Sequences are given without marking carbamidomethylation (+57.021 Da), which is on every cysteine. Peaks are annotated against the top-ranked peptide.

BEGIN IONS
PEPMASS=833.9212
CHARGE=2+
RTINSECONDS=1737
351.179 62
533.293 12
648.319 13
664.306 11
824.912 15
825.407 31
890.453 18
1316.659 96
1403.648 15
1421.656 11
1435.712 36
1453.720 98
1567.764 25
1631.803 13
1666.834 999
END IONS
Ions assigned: 533.293 [y5] | 648.319 [y6] | 890.453 [y8] | 1316.659 [y12] | 1453.720 [y13] | 1567.764 [y14] | 351.179 [b3] | 664.306 [b6] | 1421.656 [b13] | 1435.712 [y13-H2O] | 1403.648 [b13-H2O] | 824.912 [precursor-H2O(2+)] | 825.407 [precursor-NH3(2+)] | 1666.834 [precursor]
Match: VNHPSEILEDGQ[Deamidated]TVK
Match probability: 95%
Alternative assignments: n/a
Mods: deamidation on Q12; Molecular formula: C71H115N19O27; Precursor error: +4.1 ppm; Matched intensity: 99%; Bonds covered: 8 of 14; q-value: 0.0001; Source protein: Small ribosomal subunit protein bS1 (D1631_12990, A0A3M7L991); Taxon: Chryseobacterium nematophagum; Order not fixed by the main ion series: P4-E6, L8-E9, G11-T13, V14-K15

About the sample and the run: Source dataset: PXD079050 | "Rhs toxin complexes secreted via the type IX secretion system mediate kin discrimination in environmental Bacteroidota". Organism(s): Chryseobacterium nematophagum. Conditions of this sample: material: culture supernatant (secreted proteins); genotype: wild type; time: overnight culture; extract: TCA precipitation. Protein digestion was performed with trypsin. The mass spectrometer was timsTOF HT.